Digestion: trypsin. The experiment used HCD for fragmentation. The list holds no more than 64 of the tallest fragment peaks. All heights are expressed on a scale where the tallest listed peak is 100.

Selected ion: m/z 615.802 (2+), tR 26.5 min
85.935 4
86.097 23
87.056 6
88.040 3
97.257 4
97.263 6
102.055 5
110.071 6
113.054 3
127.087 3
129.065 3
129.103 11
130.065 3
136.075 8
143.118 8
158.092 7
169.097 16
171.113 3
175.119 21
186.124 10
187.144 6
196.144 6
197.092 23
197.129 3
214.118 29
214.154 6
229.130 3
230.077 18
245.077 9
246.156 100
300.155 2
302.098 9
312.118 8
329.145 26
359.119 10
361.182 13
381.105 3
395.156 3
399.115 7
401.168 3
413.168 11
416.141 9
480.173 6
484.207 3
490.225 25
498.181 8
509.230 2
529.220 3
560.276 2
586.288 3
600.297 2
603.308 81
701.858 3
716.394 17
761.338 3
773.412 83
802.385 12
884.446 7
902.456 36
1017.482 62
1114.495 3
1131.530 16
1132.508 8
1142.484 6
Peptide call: VNN[Deamidated]EGIIEDAR (99%)
Bonds covered: 10 of 10
Residues the ladder does not order: none
Labelled peaks: {"Imm-L/I": 86.10, "Imm-N": 87.06, "Imm-D": 88.04, "Imm-E": 102.06, "internal GI-CO": 143.12, "y1-NH3": 158.09, "internal GI": 171.11, "y1": 175.12, "a2": 186.12, "b2-NH3": 197.09, "b2": 214.12, "y2-NH3": 229.13, "internal NN[Deamidated]": 230.08, "internal N[Deamidated]E": 245.08, "y2": 246.16, "internal EGI": 300.16, "internal N[Deamidated]EG": 302.10, "b3-NH3": 312.12, "b3": 329.15, "internal NN[Deamidated]E": 359.12, "y3": 361.18, "internal NN[Deamidated]EG": 416.14, "y4": 490.23, "b5-NH3": 498.18, "y5-NH3": 586.29, "y5": 603.31, "y6": 716.39, "y7": 773.41, "y8-H2O": 884.45, "y8": 902.46, "y9": 1017.48, "y10-NH3": 1114.50, "y10": 1131.53}